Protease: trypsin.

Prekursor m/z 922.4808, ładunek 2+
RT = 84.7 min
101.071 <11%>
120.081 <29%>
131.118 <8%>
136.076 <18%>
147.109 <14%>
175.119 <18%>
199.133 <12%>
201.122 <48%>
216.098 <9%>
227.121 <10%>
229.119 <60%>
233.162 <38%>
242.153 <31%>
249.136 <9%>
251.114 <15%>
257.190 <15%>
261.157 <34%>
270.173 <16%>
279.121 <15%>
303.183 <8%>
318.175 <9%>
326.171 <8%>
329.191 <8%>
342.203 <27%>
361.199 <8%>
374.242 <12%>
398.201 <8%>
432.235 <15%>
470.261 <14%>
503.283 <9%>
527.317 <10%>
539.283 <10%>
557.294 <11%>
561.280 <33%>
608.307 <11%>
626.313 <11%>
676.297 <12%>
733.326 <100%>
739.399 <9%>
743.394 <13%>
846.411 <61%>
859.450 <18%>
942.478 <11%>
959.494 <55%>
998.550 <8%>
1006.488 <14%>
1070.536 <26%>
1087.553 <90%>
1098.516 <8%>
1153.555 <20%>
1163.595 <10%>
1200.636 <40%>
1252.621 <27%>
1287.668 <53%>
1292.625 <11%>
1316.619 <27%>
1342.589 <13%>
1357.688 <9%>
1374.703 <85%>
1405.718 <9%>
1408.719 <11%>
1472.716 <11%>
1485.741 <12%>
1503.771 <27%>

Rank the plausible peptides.
DLLQSSIQLIGDEAWR (confidence 0.99)

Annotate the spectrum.
Imm-Q at 101.071; y1 at 175.119; a2 at 201.122; internal QS at 216.098; b2 at 229.119; b3 at 342.203; y2 at 361.199; y3 at 432.235; b4 at 470.261; b5-H2O at 539.283; b5 at 557.294; y4 at 561.280; b6-H2O at 626.313; y6 at 733.326; b7-H2O at 739.399; y7 at 846.411; y8 at 959.494; b9 at 998.550; y9-NH3 at 1070.536; y9 at 1087.553; y10 at 1200.636; y11 at 1287.668; y12-NH3 at 1357.688; y12 at 1374.703; y13-NH3 at 1485.741
Probable co-eluting peptide: LFLGVYFM[+15.9949]DQIEAGVK, charge 2, m/z 923.48; its peaks: b3 at 374.242; y5 at 503.283; y8 at 859.450; y9 at 1006.488; y10 at 1153.555; y11 at 1316.619; b12 at 1472.716